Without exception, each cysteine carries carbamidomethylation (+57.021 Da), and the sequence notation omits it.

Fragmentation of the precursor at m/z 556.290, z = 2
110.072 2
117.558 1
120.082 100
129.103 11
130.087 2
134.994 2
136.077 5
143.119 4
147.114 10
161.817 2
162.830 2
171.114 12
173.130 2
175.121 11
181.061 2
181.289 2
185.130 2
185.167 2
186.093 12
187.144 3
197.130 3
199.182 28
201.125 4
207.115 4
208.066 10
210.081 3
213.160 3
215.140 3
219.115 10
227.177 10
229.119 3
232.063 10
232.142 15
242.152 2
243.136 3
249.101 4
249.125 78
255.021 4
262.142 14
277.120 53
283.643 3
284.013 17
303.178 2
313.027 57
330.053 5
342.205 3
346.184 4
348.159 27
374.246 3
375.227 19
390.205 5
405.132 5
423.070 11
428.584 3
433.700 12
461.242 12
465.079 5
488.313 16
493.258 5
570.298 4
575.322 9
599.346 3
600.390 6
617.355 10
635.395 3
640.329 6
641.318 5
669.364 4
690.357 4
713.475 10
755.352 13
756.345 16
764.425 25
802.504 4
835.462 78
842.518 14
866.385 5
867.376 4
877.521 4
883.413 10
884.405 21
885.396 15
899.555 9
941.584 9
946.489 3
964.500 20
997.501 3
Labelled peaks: [(120.082, "imm. F"), (249.125, "a2"), (835.462, "y7"), (277.120, "b2"), (199.182, "int(IL-CO)"), (348.159, "b3"), (764.425, "y6"), (964.500, "y8"), (375.227, "y3"), (488.313, "y4"), (262.142, "y2"), (461.242, "int(AFEI)"), (129.103, "y1-H2O"), (147.114, "y1"), (617.355, "y5"), (219.115, "int(AF)"), (227.177, "int(IL)"), (390.205, "int(FEI)"), (201.125, "int(LD-CO)"), (342.205, "int(ILD)"), (599.346, "y5-H2O"), (946.489, "y8-H2O"), (229.119, "int(LD)"), (243.136, "int(EI)"), (215.140, "int(EI-CO)"), (130.087, "y1-NH3")]
Call: FEAFEILDK, probability 99%
Chemical formula: C53H78N10O16
Bonds covered: 8 of 8
Protein match: Probable serine carboxypeptidase CPVL (CPVL, Q9H3G5)
Organism: Homo sapiens
Order not fixed by the main ion series: none

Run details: Derived from Homo sapiens. Peptide fragmentation: HCD.